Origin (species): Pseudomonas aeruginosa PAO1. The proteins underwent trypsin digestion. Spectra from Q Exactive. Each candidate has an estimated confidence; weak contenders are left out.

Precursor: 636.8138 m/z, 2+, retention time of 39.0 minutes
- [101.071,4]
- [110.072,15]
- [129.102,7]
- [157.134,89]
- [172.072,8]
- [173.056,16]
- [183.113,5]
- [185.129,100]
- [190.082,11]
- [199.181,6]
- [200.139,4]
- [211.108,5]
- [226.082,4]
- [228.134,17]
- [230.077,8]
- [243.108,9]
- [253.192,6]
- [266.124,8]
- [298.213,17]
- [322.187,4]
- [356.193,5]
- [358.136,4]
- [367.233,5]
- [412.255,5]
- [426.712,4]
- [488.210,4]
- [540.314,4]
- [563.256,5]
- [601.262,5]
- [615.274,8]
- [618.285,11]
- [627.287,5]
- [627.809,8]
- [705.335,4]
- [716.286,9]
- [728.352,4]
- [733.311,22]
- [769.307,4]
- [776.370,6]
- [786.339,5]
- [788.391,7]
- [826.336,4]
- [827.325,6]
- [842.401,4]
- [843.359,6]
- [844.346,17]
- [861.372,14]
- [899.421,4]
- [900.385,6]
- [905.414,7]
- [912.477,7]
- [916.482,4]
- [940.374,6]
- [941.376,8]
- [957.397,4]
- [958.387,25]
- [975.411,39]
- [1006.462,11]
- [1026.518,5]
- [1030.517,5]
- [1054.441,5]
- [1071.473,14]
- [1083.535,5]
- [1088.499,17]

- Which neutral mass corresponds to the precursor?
  Using (m/z − 1.00728) × 2, the mass is 1271.613 Da.

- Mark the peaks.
  101.071  immonium Q
157.134  a2
172.072  y2-H2O
173.056  y2-NH3
185.129  b2
190.082  y2
200.139  int LN-CO
228.134  int LN
230.077  y3-NH3
243.108  int NQ
298.213  b3
356.193  int LNQ
358.136  int NQD
412.255  b4
488.210  y9 2+
540.314  b5
601.262  y6-NH3
618.285  y6
627.809  parent-H2O 2+
716.286  y7-NH3
733.311  y7
843.359  y8-H2O
844.346  y8-NH3
861.372  y8
912.477  b8
957.397  y9-H2O
958.387  y9-NH3
975.411  y9
1026.518  b9
1071.473  y10-NH3
1083.535  b10
1088.499  y10

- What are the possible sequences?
  1. ALLNQDKENGNG (near certain)
Further peaks fit a co-eluting peptide: AGHTEAAC(+57.02)DLAR, 2+, precursor 636.29. Ions: b3 266.124, y6 705.335, y7 776.370, y8 905.414, y9 1006.462